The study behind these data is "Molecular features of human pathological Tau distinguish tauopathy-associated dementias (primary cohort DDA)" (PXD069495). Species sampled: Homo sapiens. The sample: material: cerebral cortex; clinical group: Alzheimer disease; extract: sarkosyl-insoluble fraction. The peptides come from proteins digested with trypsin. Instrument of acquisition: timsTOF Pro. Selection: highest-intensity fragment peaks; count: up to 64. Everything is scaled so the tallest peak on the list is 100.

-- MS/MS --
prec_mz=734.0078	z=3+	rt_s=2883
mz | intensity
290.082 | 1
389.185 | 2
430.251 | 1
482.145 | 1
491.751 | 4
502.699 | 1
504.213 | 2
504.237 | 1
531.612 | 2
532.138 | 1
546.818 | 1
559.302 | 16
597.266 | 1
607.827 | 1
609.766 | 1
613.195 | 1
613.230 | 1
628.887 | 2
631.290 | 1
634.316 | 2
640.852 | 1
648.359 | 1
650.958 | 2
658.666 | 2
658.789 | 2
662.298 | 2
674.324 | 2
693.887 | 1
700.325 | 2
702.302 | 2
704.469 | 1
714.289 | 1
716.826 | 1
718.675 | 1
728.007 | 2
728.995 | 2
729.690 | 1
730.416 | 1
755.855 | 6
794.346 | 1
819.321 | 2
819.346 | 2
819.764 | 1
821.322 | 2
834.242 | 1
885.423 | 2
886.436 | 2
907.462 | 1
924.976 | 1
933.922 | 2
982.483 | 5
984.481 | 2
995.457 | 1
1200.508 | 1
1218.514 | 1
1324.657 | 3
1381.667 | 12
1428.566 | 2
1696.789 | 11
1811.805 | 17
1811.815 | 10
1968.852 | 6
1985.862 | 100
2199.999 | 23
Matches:
1) TIC[+71.0371]DWEGGREPPNDPC[+71.0371]LR [99%]
Modifications: propionamide on C3 and propionamide on C16; Molecular formula: C92H142N28O31S2; Share of listed intensity explained: 73%; Bonds covered: 11 of 17; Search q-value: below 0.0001; Protein match: Cytoplasmic FMR1-interacting protein 2 (CYFIP2, Q96F07); Taxon: Homo sapiens; Residues the ladder does not order: T1-I2, R9-E10, P12-N13, P15-R18
Fragment annotation: 559.302 y4 | 674.324 y5 | 885.423 y7 | 982.483 y8 | 491.751 y8++ | 634.316 y10++ | 1324.657 y11 | 1381.667 y12 | 755.855 y13++ | 1696.789 y14 | 1811.815 y15 | 1985.862 y16 | 389.185 b3 | 504.213 b4 | 819.346 b6 | 1218.514 b10 | 609.766 b10++ | 1968.852 y16-NH3 | 1200.508 b10-H2O | 728.007 parent-H2O+++ | 2199.999 parent | 290.082 int. C[+71.0371]D